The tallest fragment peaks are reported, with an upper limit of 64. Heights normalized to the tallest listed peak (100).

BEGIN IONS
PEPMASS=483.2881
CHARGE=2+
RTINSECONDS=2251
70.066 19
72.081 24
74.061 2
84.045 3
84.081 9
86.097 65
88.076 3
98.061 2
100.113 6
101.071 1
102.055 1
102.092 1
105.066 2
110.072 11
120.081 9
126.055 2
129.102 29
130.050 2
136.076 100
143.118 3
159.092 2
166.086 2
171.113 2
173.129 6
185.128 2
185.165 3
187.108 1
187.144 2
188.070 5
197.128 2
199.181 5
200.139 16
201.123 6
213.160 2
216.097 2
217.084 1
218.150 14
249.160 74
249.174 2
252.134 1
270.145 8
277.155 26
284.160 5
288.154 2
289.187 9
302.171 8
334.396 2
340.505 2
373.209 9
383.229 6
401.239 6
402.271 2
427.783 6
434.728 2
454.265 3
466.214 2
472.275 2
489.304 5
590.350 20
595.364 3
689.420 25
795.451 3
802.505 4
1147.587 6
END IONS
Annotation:
72.081: immonium V
74.061: immonium T
84.081: immonium K-NH3
86.097: immonium L/I
136.076: immonium Y
185.128: IA internal
185.165: LV-CO internal
200.139: y2-H2O
201.123: y2-NH3
213.160: LV internal
218.150: y2
249.160: a2
270.145: VTS-H2O internal
277.155: b2
284.160: TSI-H2O internal
288.154: VTS internal
289.187: y3
302.171: TSI internal
373.209: TSIA internal
401.239: LVTS internal
402.271: y4
472.275: y5-NH3
489.304: y5
590.350: y6
689.420: y7
802.505: y8
Peptide matches:
#1 YLVTSIAKA 99%
Chemical formula: C45H76N10O13 | Monoisotopic mass: 964.5593 Da | Mass error: +2.4 ppm | Share of listed intensity explained: 73% | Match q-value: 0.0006 | Precursor neutral mass: 964.562 Da | Order not shown by the fragments: K8-A9

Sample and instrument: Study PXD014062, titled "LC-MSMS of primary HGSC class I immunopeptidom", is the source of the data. Species: Homo sapiens. Tumor homogenized in CHAPS lysis buffer; MHC class I peptides immunoprecipitated with W6/32 antibody beads, dried; nano-LC C18 56-min gradient on Q Exactive HF, data-dependent top-20 MS/MS. The sample: material: ovarian tumor tissue; clinical group: high-grade serous ovarian carcinoma; extract: MHC class I immunoprecipitated peptides (W6/32). There was no protease digestion in this experiment. Instrument for these spectra: Q Exactive HF.